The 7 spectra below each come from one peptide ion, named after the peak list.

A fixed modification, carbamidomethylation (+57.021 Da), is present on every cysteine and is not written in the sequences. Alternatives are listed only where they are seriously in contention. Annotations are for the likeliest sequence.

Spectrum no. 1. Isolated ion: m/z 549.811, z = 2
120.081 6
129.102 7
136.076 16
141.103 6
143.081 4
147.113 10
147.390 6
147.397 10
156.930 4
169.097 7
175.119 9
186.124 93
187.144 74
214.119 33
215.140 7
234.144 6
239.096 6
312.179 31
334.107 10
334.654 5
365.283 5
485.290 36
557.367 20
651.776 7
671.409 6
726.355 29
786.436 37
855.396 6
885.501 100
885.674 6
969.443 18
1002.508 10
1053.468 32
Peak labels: y1-H2O = 129.102, y1 = 147.113, a2 = 186.124, b2 = 214.119, y2 = 234.144, y5 = 557.367, y6 = 671.409, y7 = 786.436, y8 = 885.501
Plausible peptides:
- NVVDNPLISK [secure]

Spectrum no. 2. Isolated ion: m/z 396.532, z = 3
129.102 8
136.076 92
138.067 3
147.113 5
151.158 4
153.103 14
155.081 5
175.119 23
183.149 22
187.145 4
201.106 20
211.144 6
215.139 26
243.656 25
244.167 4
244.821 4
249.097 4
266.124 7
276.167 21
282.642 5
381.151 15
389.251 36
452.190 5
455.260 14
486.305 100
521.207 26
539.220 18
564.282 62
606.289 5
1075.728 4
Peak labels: immonium Y = 136.076, y1 = 175.119, int(PL-CO) = 183.149, int(LT-CO) = 187.145, int(PL) = 211.144, int(LT) = 215.139, y4++ = 243.656, b2-NH3 = 249.097, b2 = 266.124, y2 = 276.167, b3 = 381.151, y3 = 389.251, b4 = 452.190, y4 = 486.305, b5-H2O = 521.207, b5 = 539.220
Plausible peptides:
- HQDASYPLTR [secure]

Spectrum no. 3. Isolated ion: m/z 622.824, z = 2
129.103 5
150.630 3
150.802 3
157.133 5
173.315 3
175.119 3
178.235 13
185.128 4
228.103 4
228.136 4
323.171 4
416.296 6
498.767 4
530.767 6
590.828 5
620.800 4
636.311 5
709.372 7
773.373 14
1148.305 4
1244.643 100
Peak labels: a2 = 157.133, y1 = 175.119, b2 = 185.128, y9-CH4SO++ = 498.767, y9++ = 530.767, precursor-CH4SO++ = 590.828, y5 = 636.311, y6-CH4SO = 709.372, y6 = 773.373, precursor = 1244.643
Plausible peptides:
- ALSSLHSM(ox)LNR [probable]

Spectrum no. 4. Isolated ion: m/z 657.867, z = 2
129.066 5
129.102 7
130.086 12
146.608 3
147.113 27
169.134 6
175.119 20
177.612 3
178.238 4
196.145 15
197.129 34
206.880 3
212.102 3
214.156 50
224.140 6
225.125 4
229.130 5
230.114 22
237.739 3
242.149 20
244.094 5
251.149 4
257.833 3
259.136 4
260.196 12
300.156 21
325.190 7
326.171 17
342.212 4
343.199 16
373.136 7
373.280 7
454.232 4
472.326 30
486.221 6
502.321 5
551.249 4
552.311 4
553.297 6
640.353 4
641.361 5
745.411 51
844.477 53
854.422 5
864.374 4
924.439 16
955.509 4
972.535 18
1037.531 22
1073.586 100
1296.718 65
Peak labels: y1-H2O = 129.102, y1-NH3 = 130.086, y1 = 147.113, int(TQ-H2O) = 212.102, a2 = 214.156, b2-H2O = 224.140, b2-NH3 = 225.125, int(TQ) = 230.114, b2 = 242.149, int(NE) = 244.094, y2 = 260.196, b3-H2O = 325.190, b3-NH3 = 326.171, b3 = 343.199, int(NEE) = 373.136, y3 = 373.280, b4-NH3 = 454.232, int(NEEL) = 486.221, y4 = 502.321, b5-H2O = 552.311, b5-NH3 = 553.297, y6 = 745.411, y7 = 844.477, b8-H2O = 924.439, y8-NH3 = 955.509, y8 = 972.535, b9-H2O = 1037.531, y9 = 1073.586
Plausible peptides:
- QITQVNEELIK [secure]

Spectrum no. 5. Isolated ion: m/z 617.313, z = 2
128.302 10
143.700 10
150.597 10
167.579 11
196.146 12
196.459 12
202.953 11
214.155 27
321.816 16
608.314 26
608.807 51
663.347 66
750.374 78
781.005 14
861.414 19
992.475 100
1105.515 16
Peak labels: a2 = 214.155, precursor-H2O++ = 608.314, precursor-NH3++ = 608.807, y7 = 663.347, y8 = 750.374, y9-NH3 = 861.414, y10 = 992.475
Plausible peptides:
- QLNQSSSGGLSR [probable]

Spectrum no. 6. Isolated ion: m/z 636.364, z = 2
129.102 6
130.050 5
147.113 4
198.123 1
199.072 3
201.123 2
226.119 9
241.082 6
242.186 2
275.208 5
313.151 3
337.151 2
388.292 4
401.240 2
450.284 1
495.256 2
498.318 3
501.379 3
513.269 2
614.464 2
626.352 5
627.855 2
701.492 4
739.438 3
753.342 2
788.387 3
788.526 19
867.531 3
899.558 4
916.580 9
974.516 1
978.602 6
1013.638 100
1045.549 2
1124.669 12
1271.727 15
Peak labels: y1-H2O = 129.102, b1 = 130.050, y1 = 147.113, int(PQ-CO) = 198.123, int(SL) = 201.123, int(PQ) = 226.119, b2-H2O = 241.082, int(LK) = 242.186, y2 = 275.208, int(PQS) = 313.151, y3 = 388.292, int(SSLL) = 401.240, y8-NH3++ = 450.284, y9-H2O++ = 498.318, y4 = 501.379, int(PQSSL) = 513.269, y5 = 614.464, int(PQSSLL) = 626.352, precursor-NH3++ = 627.855, y6 = 701.492, b7-H2O = 753.342, y7 = 788.526, y8-NH3 = 899.558, y8 = 916.580, y9 = 1013.638, y10-H2O = 1124.669, precursor = 1271.727
Plausible peptides:
- (ac)-SEPQSSLLLKK [secure]

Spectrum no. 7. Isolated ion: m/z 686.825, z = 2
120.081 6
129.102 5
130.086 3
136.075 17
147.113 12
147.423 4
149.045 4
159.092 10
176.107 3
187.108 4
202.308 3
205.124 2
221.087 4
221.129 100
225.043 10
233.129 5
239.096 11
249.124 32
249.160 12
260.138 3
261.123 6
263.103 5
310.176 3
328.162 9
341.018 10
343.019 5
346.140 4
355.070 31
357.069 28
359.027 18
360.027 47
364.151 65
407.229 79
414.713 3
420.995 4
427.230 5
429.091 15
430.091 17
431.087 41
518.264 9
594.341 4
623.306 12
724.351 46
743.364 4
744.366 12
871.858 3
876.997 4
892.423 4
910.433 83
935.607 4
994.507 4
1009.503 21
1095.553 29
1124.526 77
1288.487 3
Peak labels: immonium F = 120.081, y1-H2O = 129.102, y1-NH3 = 130.086, immonium Y = 136.075, y1 = 147.113, immonium W = 159.092, a2 = 221.129, int(PY-CO) = 233.129, b2 = 249.124, int(PY) = 261.123, int(FD) = 263.103, y2 = 310.176, b3-H2O = 346.140, b3 = 364.151, y3 = 407.229, y4-H2O = 518.264, y5 = 623.306, y6 = 724.351, y7-H2O = 892.423, y7 = 910.433, y8 = 1009.503, y9 = 1124.526
Plausible peptides:
- TFDVWTSEPYK [secure]

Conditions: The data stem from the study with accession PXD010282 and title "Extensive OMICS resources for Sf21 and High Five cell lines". Species in the dataset: Spodoptera frugiperda and Trichoplusia ni. The proteins had been digested by trypsin. These are deconvoluted peaks, so an ion of higher charge, the precursor included, can appear at its 1+ m/z.